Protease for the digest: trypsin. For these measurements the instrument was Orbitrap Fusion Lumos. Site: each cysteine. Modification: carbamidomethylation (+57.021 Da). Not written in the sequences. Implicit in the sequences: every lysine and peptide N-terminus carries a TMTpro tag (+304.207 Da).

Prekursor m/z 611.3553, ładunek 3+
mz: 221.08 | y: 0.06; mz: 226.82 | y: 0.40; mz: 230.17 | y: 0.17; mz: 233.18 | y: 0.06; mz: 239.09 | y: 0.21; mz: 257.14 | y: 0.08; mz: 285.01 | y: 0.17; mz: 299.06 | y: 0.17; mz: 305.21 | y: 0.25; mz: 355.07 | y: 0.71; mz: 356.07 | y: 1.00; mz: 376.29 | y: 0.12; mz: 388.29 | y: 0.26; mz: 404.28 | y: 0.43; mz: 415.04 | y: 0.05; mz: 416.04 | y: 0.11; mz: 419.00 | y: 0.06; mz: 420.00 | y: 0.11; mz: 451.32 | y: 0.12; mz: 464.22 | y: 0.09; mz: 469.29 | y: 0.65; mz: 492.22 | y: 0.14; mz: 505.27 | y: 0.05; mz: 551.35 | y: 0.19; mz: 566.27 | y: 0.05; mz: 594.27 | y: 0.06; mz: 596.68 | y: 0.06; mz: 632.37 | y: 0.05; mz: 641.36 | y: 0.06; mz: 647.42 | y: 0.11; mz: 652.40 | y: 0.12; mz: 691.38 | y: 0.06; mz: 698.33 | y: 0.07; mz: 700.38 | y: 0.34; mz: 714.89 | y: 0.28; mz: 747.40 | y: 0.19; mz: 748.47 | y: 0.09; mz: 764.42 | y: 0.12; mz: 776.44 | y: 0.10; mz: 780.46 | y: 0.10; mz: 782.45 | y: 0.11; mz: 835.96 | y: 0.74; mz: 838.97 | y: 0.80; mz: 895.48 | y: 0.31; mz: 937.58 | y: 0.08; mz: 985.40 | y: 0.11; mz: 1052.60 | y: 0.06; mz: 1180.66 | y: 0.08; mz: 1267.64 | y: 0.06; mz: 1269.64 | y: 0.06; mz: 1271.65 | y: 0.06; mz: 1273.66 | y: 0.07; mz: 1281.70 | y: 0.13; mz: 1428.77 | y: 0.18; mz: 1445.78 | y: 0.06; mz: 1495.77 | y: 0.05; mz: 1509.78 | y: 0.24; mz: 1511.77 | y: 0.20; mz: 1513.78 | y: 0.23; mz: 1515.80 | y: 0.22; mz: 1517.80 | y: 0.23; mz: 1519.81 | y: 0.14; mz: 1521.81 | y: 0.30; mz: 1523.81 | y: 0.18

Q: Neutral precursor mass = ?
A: 1831.044 Da, which is the difference m/z − 1.00728 multiplied by 3.

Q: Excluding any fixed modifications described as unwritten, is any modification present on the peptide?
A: None to report.

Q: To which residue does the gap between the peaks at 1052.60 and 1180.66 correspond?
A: The difference is 128.06, which corresponds to glutamine (Q), residue mass 128.06.

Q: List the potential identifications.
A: VFTQDATTGRK
Assignment confidence: very high, 99%

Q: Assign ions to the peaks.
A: intact tag = 305.21, a_1 = 376.29, b_1 = 404.28, y_1 = 451.32, y_6^2 = 469.29, b_2 = 551.35, y_9^2 = 641.36, y_3-NH3 = 647.42, b_3 = 652.40, b_10^2 = 691.38, y_10^2 = 714.89, y_4-NH3 = 748.47, b_4 = 780.46, b_5 = 895.48, y_6 = 937.58, y_7 = 1052.60, y_8 = 1180.66, y_9 = 1281.70, y_10 = 1428.77

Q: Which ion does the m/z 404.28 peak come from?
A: Ion b_1 is the peak at m/z 404.28: the first residue (V), charge 1+.